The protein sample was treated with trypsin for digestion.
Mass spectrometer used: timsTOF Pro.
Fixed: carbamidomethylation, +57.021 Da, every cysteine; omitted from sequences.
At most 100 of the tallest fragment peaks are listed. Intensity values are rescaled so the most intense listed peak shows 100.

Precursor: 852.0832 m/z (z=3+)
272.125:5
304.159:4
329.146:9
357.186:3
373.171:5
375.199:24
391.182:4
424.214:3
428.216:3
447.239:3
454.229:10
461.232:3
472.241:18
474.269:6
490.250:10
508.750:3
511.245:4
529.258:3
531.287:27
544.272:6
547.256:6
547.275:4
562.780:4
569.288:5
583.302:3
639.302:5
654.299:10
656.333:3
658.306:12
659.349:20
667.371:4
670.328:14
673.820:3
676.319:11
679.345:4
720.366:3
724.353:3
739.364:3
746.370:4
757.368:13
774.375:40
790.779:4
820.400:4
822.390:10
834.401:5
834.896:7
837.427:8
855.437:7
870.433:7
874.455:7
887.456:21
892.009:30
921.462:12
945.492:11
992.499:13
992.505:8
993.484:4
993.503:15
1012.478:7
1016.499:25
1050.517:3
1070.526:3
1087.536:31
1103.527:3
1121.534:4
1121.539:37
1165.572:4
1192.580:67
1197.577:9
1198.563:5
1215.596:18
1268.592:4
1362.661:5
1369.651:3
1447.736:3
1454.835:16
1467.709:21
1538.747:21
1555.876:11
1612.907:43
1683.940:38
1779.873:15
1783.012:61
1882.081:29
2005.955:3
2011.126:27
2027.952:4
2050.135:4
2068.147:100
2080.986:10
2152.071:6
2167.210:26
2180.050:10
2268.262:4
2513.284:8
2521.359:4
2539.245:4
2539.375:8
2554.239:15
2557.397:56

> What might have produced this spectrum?
* LTAHCAPAVAEAFQAELDQGVAER	very high

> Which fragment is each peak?
272.125 AEA internal, 304.159 y2, 329.146 QAE internal, 357.186 y3-H2O, 375.199 y3, 461.232 b9 2+, 474.269 y4, 508.750 y9 2+, 531.287 y5, 544.272 y10 2+, 654.299 b6, 659.349 y6, 670.328 b13 2+, 774.375 y7, 822.390 b8, 834.401 b16 2+, 834.896 b16 2+ 13C, 870.433 y8-NH3, 887.456 y8, 921.462 b9, 992.499 b10, 993.503 b10 13C, 1012.478 b19 2+, 1016.499 y9, 1070.526 y10-NH3, 1087.536 y10, 1103.527 b11-H2O, 1121.539 b11, 1192.580 b12, 1197.577 y11-H2O, 1198.563 y11-NH3, 1215.596 y11, 1362.661 y12, 1467.709 b14, 1538.747 b15, 2005.955 b19-H2O, 2080.986 b20, 2180.050 b21, 2554.239 parent

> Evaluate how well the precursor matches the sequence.
Computed m/z 852.0833, giving -0.2 ppm error.

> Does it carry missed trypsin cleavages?
Missed cleavages: none.

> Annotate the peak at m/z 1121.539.
The signal at m/z 1121.539 is annotated b11: the first 11 residues (LTAHCAPAVAE), charge 1+.